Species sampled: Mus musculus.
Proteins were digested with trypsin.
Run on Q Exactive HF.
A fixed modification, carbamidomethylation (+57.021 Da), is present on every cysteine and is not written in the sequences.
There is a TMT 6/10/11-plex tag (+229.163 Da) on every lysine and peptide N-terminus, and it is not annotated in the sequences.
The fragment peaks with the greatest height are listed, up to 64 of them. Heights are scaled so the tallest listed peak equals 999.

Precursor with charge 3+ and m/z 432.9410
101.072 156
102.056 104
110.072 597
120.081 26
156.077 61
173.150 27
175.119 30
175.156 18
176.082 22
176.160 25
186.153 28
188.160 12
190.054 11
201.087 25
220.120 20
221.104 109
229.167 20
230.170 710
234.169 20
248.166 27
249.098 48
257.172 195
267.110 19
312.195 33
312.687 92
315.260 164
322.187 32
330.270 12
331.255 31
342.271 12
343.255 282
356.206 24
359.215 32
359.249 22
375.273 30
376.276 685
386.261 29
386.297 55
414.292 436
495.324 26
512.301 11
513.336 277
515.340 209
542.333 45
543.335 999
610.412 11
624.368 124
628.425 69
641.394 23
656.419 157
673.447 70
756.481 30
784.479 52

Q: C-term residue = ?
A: Lysine (K).

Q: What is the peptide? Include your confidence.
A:
- IAELQHK, probability 0.99

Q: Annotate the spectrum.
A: 543.335 b3, 230.170 intact tag, 376.276 y1, 110.072 immonium H, 414.292 b2, 343.255 b1, 513.336 y2, 515.340 a3, 257.172 y2^2+, 315.260 a1, 656.419 b4, 101.072 immonium Q, 624.368 y3-NH3, 102.056 immonium E, 312.687 y3-NH3^2+, 628.425 a4, 386.297 a2, 784.479 b5, 756.481 a5, 495.324 y2-H2O, 201.087 int. AE, 641.394 y3, 359.249 y1-NH3

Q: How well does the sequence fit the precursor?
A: The theoretical value, m/z 432.9395, yields a relative error of +3.4 ppm.

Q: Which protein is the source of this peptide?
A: Nucleoprotein TPR (Tpr, F6ZDS4), residues 650 to 656.

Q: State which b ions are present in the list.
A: b1, b2, b3, b4 and b5.

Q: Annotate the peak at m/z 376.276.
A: The identity of the m/z 376.276 peak is y1: the last residue (K), charge 1+.